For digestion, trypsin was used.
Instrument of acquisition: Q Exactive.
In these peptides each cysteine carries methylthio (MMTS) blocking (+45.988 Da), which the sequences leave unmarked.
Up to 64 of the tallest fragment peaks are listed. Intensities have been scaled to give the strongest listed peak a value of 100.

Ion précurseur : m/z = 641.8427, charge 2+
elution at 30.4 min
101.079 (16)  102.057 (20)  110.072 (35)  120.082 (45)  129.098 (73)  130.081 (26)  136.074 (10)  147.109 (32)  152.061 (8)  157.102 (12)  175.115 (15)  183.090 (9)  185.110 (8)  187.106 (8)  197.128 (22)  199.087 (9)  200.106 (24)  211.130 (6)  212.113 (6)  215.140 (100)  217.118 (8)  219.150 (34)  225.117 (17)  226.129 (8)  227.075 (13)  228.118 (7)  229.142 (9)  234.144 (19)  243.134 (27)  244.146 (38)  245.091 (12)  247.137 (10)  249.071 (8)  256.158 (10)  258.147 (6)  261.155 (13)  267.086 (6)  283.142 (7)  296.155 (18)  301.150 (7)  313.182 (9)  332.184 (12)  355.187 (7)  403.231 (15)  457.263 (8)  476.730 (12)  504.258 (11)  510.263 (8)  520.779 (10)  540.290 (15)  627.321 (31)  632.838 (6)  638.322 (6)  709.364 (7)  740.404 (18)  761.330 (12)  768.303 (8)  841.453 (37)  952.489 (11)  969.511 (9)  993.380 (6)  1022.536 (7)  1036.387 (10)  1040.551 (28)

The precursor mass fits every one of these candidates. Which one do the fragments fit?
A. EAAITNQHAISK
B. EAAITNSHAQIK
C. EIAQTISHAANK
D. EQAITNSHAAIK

C: EIAQTISHAANK. Totals of matched b and y ions: 1 for A, 0 for B, 11 for C and 3 for D.

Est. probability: 0.99
Fragment matches: a1 102.057, imm. H 110.072, a2 215.140, b2 243.134, y2 261.155, internal AQT-H2O 283.142, internal AQT 301.150, y4 403.231, y10 2+ 520.779, y5 540.290, y6 627.321, precursor-H2O 2+ 632.838, y7 740.404, y8 841.453, y9-NH3 952.489, y9 969.511, b10 1022.536, y10 1040.551